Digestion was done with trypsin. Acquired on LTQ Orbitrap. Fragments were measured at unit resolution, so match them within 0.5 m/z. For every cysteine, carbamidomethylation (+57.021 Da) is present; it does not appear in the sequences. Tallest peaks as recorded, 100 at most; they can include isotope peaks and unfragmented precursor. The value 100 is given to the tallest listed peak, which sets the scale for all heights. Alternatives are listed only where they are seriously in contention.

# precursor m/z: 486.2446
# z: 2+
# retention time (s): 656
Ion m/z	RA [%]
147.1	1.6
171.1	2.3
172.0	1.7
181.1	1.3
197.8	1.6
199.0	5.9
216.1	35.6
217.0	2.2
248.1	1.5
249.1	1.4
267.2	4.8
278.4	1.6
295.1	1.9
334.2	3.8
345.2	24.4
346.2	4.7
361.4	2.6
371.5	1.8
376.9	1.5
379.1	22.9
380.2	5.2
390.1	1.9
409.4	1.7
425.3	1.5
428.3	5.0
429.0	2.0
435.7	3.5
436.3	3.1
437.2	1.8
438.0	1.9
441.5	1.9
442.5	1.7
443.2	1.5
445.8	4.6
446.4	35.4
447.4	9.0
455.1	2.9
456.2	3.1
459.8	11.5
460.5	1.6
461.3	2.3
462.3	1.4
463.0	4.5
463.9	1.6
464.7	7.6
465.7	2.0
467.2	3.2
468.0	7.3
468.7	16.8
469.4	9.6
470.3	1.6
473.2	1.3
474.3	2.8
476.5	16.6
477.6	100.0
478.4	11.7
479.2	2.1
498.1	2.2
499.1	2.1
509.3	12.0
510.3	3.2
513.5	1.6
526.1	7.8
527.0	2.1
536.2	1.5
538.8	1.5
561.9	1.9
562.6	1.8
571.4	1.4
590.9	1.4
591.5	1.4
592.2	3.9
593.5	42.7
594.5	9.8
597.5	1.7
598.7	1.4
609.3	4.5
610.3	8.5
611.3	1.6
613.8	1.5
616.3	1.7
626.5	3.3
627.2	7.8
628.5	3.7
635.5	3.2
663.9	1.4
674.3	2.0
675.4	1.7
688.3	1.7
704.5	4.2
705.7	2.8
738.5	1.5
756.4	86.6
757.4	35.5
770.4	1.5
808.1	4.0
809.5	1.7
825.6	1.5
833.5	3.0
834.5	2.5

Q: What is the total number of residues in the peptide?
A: It contains 8 residues.

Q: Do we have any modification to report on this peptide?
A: Negative.

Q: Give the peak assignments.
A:
m/z 345.2: y3
m/z 446.4: y4
m/z 593.5: y5
m/z 756.4: y6
m/z 216.1: b2
m/z 379.1: b3
m/z 526.1: b4
m/z 627.2: b5
m/z 428.3: y4-H2O
m/z 199.0: b2-NH3
m/z 509.3: b4-NH3
m/z 609.3: b5-H2O
m/z 610.3: b5-NH3
m/z 477.6: prec-H2O²⁺
m/z 380.2: b3 13C
m/z 447.4: y4 13C
m/z 510.3: b4-NH3 13C
m/z 527.0: b4 13C
m/z 594.5: y5 13C
m/z 611.3: b5-NH3 13C
m/z 757.4: y6 13C

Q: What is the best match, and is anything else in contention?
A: {"TNYFTPTK": "confident"}

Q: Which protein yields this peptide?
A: NAD-specific glutamate dehydrogenase (LEL_02317, A0A168I6L0, Akanthomyces lecanii), residues 511 to 518.

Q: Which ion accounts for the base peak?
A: m/z 477.6 is due to prec-H2O²⁺, that is, the whole peptide after loss of water.

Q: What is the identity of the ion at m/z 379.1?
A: m/z 379.1 is assigned as b3, that is, the first 3 residues (TNY), charge 1+.